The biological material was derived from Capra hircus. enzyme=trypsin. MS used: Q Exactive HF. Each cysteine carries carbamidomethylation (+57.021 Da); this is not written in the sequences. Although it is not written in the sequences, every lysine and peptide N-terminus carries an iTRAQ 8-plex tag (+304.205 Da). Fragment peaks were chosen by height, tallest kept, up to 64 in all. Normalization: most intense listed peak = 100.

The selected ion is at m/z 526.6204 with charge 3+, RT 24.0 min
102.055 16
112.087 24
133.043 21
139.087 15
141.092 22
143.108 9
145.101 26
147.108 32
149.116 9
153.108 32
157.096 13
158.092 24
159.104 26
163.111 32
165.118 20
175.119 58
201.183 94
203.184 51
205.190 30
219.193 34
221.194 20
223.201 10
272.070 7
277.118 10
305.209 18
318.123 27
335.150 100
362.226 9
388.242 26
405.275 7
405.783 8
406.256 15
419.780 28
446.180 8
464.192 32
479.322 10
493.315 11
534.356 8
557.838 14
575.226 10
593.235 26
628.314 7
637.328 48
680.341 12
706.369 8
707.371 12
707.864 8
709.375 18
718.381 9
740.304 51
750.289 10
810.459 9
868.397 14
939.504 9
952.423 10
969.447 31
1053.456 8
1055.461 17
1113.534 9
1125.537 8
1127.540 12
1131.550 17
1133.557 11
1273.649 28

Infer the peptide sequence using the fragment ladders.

For precursor m/z 526.6204 and charge 3+: neutral mass 1576.839 Da.

With water plus a proton (19.018) as the starting point, the y ladder from the C-terminus reads:
y1 175.119: +156.101 = R
y2 335.150: +160.031 = C(+57.02)
y3 464.192: +129.042 = E
y4 593.235: +129.043 = E
y5 740.304: +147.069 = F
End of the y ladder to MH+: 837.54 = a mass that would fit K(+304.21) + T, after taking off the terminal +304.21

These singly charged ions give only part of the sequence: <837.54>FEECR.

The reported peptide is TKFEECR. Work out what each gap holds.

837.54 Da is (+304.21)-TK(+304.21), whose residues add up to 837.553.
The peptide's calculated mass is 1576.849 Da.

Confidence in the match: 99%
Fragment assignments: 175.119: y1, 335.150: y2, 464.192: y3, 593.235: y4, 740.304: y5, 406.256: b1, 419.780: b2^2, 493.315: b3^2, 557.838: b4^2, 158.092: y1-17, 318.123: y2-17, 446.180: y3-18, 575.226: y4-18, 102.055: immonium E, 112.087: immonium R-17, 133.043: immonium C(cam)